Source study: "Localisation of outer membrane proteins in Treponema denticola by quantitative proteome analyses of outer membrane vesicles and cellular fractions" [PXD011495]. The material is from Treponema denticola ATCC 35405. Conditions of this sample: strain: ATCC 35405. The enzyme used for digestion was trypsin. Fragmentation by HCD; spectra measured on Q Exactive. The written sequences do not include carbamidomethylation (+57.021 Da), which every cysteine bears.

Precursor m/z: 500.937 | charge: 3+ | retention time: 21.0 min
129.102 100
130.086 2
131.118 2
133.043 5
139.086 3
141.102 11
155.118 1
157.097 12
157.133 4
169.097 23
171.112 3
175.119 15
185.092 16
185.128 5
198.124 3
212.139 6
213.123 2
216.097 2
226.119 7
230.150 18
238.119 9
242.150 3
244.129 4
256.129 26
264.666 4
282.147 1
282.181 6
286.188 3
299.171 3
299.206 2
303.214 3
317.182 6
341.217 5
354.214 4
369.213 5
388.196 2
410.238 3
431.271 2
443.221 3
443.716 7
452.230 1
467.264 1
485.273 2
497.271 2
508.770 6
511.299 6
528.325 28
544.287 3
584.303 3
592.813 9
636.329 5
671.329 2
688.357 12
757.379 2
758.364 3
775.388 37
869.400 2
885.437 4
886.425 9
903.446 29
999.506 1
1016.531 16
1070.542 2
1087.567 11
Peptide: TKSPALQSCPQKR, 98%
Mods: only the fixed ones; Molecular formula: C62H109N21O20S; Calculated mass: 1499.7878 Da; Bonds covered: 11 of 12; Protein: Small ribosomal subunit protein uS12 (rpsL, Q73NV5); Location: 19-31; Species: Treponema denticola; Precursor neutral mass: 1499.789 Da; Order taken from the database: T1-K2
Identified fragments:
* 133.043 = immonium C(cam)
* 141.102 = PA-CO internal
* 157.097 = SP-CO internal
* 157.133 = AL-CO internal
* 169.097 = PA internal
* 175.119 = y1+
* 185.092 = SP internal
* 185.128 = AL internal
* 198.124 = PQ-CO internal
* 212.139 = b2-H2O+
* 213.123 = b2-NH3+
* 216.097 = QS internal
* 226.119 = PQ internal
* 230.150 = b2+
* 238.119 = SPA-H2O internal
* 242.150 = LQ internal
* 256.129 = SPA internal
* 264.666 = y4++
* 282.181 = PAL internal
* 286.188 = y2-NH3+
* 299.171 = b3-H2O+
* 303.214 = y2+
* 317.182 = b3+
* 354.214 = PQK internal
* 369.213 = SPAL internal
* 388.196 = y6++
* 410.238 = PALQ internal
* 431.271 = y3+
* 443.221 = y7-H2O++
* 443.716 = y7-NH3++
* 452.230 = y7++
* 467.264 = b5-H2O+
* 485.273 = b5+
* 497.271 = PALQS internal
* 508.770 = y8++
* 511.299 = y4-NH3+
* 528.325 = y4+
* 544.287 = y9++
* 584.303 = y10-NH3++
* 592.813 = y10++
* 636.329 = y11++
* 671.329 = y5-NH3+
* 688.357 = y5+
* 757.379 = y6-H2O+
* 758.364 = y6-NH3+
* 775.388 = y6+
* 885.437 = y7-H2O+
* 886.425 = y7-NH3+
* 903.446 = y7+
* 999.506 = y8-NH3+
* 1016.531 = y8+
* 1087.567 = y9+